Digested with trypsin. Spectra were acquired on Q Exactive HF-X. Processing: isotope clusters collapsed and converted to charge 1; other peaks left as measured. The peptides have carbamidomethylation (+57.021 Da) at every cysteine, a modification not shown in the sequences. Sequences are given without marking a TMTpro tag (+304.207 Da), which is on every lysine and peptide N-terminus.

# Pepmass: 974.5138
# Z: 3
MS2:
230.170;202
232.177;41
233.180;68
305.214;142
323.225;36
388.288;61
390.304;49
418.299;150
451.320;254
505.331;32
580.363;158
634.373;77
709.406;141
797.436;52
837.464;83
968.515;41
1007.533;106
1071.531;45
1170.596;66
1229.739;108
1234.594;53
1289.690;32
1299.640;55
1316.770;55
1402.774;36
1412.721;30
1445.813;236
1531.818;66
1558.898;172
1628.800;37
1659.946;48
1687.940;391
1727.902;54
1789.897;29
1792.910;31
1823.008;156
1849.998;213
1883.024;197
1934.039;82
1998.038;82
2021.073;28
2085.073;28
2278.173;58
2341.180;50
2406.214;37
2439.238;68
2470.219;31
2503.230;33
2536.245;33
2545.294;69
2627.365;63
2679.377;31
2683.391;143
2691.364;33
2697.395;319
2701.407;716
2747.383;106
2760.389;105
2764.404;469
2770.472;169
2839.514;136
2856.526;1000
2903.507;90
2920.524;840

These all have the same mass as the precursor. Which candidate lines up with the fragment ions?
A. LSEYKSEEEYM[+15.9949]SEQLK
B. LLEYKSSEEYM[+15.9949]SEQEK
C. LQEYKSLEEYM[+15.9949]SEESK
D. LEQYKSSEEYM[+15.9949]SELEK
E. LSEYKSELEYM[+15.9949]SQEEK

Choose E, LSEYKSELEYM[+15.9949]SQEEK. Counting the matched b and y ions gives 9 for A, 10 for B, 2 for C, 3 for D and 17 for E.

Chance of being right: 99%
Fragment annotation: 1687.940 is b9 | 451.320 is y1 | 1445.813 is b7 | 1558.898 is b8 | 580.363 is y2 | 418.299 is b1 | 305.214 is cleaved tag | 709.406 is y3 | 1229.739 is b5 | 1007.533 is y6-CH4SO | 837.464 is y4 | 1998.038 is b11 | 1934.039 is b11-CH4SO | 634.373 is b3 | 1170.596 is y7-CH4SO | 2278.173 is b14-CH4SO | 1299.640 is y8-CH4SO | 1316.770 is b6 | 1234.594 is y7 | 797.436 is b4 | 390.304 is a1 | 1659.946 is a9 | 1071.531 is y6 | 968.515 is precursor-H2O 3+ | 1628.800 is y11-CH4SO | 505.331 is b2 | 1412.721 is y9-CH4SO | 2021.073 is b12-CH4SO | 2085.073 is b12